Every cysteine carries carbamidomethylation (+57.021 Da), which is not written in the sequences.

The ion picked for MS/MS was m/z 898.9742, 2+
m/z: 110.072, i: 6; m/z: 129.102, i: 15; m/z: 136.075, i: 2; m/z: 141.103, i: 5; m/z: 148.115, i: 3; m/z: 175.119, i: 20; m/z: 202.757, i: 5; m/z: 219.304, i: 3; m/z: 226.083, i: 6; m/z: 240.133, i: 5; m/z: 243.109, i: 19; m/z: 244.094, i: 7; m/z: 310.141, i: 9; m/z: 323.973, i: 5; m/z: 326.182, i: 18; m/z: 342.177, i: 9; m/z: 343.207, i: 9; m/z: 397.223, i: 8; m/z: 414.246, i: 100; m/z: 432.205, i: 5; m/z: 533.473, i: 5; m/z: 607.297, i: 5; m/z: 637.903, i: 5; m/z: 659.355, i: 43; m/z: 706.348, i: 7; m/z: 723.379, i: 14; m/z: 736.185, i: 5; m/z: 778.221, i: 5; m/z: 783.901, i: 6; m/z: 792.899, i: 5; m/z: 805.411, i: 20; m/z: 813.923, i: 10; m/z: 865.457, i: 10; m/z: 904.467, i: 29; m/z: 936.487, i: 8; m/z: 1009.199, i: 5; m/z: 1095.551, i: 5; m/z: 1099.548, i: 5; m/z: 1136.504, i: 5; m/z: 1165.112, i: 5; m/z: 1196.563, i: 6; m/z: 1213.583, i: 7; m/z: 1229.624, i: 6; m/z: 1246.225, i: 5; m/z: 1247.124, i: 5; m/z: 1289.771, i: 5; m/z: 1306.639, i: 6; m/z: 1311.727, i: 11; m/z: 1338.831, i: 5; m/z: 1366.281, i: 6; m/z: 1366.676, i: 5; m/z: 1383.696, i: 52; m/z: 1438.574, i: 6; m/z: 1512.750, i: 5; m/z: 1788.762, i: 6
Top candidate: GLPPDAGPRAAAPPDAPAR, probable, 90%
PTMs: none | Chemical formula: C78H125N25O24 | Mass error: +0.5 ppm | Bond coverage: 8 of 18 | Order not shown by the fragments: G1-L2, P3-D5, A6-R9, P13-D15, P17-A18
Fragment assignments: {"175.119": "y1", "240.133": "int AAP", "244.094": "int DAG", "310.141": "int PPD", "326.182": "y3-NH3", "343.207": "y3", "397.223": "y4-NH3", "414.246": "y4", "659.355": "y14++", "706.348": "y7-NH3", "723.379": "y7", "805.411": "y17-NH3++", "813.923": "y17++", "865.457": "y9", "936.487": "y10", "1229.624": "y13-NH3", "1366.676": "b15-NH3", "1383.696": "b15", "1512.750": "y16-NH3"}

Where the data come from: Experimental condition: run type: standard. Fragmentation: HCD. The peptides are synthetic standards.